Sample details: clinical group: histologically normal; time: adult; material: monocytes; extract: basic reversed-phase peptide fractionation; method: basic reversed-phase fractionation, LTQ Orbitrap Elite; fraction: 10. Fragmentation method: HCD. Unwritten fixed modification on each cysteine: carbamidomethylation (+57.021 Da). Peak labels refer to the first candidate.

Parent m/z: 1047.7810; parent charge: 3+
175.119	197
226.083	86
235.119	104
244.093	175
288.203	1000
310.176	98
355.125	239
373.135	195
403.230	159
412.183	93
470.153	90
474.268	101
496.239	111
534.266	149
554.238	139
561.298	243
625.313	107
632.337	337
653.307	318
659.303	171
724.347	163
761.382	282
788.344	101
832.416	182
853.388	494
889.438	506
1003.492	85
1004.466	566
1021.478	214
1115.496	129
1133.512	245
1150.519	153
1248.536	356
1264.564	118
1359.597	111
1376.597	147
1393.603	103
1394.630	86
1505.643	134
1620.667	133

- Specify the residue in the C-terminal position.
  Arginine, R.

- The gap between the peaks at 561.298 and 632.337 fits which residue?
  For a gap of 71.039, the match is alanine (A), with residue mass 71.037.

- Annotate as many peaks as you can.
  - y1, 175.12
- int(EN-H2O), 226.08
- int(PH), 235.12
- int(EN), 244.09
- y2, 288.20
- int(ENE-H2O), 355.13
- int(ENE), 373.14
- y3, 403.23
- int(PAEN), 412.18
- y4, 474.27
- int(PHVAE), 534.27
- b5, 554.24
- y5, 561.30
- a6, 625.31
- y6, 632.34
- b6, 653.31
- b7, 724.35
- y7, 761.38
- y8, 832.42
- b8, 853.39
- y9, 889.44
- y10, 1004.47
- b10, 1021.48
- y11-H2O, 1115.50
- y11, 1133.51
- b11, 1150.52
- y12, 1248.54
- b12, 1264.56
- y13, 1376.60
- b13, 1393.60
- y14, 1505.64
- y15, 1620.67

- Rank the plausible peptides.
  MSTPHVAEPAENEQDEQDEN[Deamidated]GAEASADLR (99%)

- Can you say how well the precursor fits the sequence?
  The expected m/z is 1047.7777, making the error +3.2 ppm.

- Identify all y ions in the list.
  y1, y2, y3, y4, y5, y6, y7, y8, y9, y10, y11, y12, y13, y14 and y15.